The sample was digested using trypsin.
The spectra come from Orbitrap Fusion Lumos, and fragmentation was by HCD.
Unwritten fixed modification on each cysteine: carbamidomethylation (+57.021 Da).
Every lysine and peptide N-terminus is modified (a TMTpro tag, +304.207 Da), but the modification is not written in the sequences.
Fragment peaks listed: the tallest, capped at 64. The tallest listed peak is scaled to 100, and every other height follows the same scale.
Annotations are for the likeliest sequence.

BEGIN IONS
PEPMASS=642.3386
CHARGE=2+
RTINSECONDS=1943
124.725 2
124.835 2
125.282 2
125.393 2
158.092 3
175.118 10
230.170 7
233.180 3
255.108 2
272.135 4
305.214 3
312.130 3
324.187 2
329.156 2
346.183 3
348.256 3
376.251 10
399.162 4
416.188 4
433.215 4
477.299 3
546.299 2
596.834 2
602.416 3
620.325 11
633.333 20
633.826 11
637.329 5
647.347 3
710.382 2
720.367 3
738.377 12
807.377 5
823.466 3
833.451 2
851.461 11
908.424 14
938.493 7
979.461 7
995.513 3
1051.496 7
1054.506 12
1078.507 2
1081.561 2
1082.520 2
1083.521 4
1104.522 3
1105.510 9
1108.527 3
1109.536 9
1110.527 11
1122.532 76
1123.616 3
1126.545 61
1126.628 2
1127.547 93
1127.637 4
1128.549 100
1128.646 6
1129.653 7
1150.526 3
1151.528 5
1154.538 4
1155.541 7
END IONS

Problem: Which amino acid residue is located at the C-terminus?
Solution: That is arginine (R).

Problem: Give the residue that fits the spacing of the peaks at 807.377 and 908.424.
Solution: A residue mass of 101.048, that of threonine (T), matches the observed gap of 101.047.

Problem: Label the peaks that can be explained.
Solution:
* 175.118 = y_1 +R
* 346.183 = y_3 +GN
* 433.215 = y_4 +S
* 546.299 = y_5 +L
* 647.347 = y_6 +T
* 807.377 = y_7 +C
* 908.424 = y_8 +T
* 376.251 = b_1 +A
* 477.299 = b_2 +T
* 637.329 = b_3 +C
* 738.377 = b_4 +T
* 851.461 = b_5 +L
* 938.493 = b_6 +S
* 995.513 = b_7 +G
* 158.092 = y_1-NH3
* 272.135 = y_2-NH3
* 329.156 = y_3-NH3
* 416.188 = y_4-NH3
* 720.367 = b_4-H2O
* 833.451 = b_5-H2O
* 348.256 = a_1
* 710.382 = a_4
* 823.466 = a_5
* 633.333 = parent-H2O^2
* 633.826 = parent-NH3^2
* 305.214 = intact tag

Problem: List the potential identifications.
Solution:
- ATCTLSGNR (prob. 0.99)

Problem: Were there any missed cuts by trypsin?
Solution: No site was missed.

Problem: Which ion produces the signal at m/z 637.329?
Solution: That's b_3 at m/z 637.329, in other words the first 3 residues (ATC), charge 1+.

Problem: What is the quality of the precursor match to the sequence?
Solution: The computed m/z is 642.3385; the error is therefore +0.2 ppm.